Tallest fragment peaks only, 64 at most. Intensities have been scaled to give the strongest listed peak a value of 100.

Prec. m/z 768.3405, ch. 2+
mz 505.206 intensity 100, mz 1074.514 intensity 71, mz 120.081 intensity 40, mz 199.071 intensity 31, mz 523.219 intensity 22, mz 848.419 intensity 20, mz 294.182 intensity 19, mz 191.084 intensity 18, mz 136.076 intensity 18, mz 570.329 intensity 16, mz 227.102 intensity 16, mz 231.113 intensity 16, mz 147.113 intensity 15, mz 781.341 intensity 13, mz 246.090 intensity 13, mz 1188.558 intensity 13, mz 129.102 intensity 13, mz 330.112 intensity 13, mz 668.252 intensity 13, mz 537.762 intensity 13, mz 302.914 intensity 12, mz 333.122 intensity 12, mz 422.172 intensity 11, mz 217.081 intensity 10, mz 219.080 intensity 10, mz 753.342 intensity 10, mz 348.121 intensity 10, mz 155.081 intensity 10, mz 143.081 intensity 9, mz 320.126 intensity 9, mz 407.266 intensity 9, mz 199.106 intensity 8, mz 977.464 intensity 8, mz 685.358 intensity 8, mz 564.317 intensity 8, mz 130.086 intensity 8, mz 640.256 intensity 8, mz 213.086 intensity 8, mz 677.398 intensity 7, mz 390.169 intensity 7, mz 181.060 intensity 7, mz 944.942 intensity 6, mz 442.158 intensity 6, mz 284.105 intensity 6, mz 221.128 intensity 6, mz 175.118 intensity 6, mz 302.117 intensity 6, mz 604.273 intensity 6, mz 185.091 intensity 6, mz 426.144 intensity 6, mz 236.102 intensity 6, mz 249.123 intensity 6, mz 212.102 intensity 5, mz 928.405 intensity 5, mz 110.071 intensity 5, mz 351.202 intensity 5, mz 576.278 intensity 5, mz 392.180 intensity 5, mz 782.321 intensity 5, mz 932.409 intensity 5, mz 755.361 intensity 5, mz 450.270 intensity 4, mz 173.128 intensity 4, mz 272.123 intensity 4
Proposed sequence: (ac)-SSMNPEYDYLFK [firm]
Modified residues: acetylation on the N-terminus; Chemical formula: C70H98N14O23S; Calculated monoisotopic mass: 1534.6650 Da; Precursor error: +0.9 ppm; Share of listed intensity explained: 59%
Ion assignments: {"120.08": "imm. F", "129.10": "y1-H2O", "130.09": "y1-NH3", "136.08": "imm. Y", "147.11": "y1", "191.08": "int SM-CO", "199.07": "b2-H2O", "199.11": "int PE-CO", "212.10": "int NP", "217.08": "b2", "219.08": "int SM", "227.10": "int PE", "246.09": "int MN", "294.18": "y2", "320.13": "a3", "330.11": "b3-H2O", "333.12": "int SMN", "348.12": "b3", "390.17": "int PEY", "392.18": "int DYL", "407.27": "y3", "442.16": "int YDY", "537.76": "y8²⁺", "570.33": "y4", "668.25": "int PEYDY", "685.36": "y5", "781.34": "int PEYDYL", "848.42": "y6", "977.46": "y7", "1074.51": "y8", "1188.56": "y9"}

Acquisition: The origin of the sample is Homo sapiens. Sample details: extract: 3-10 kDa ultrafiltration fraction. The enzyme used for digestion was trypsin. Data were collected with HCD fragmentation on Orbitrap Fusion Lumos.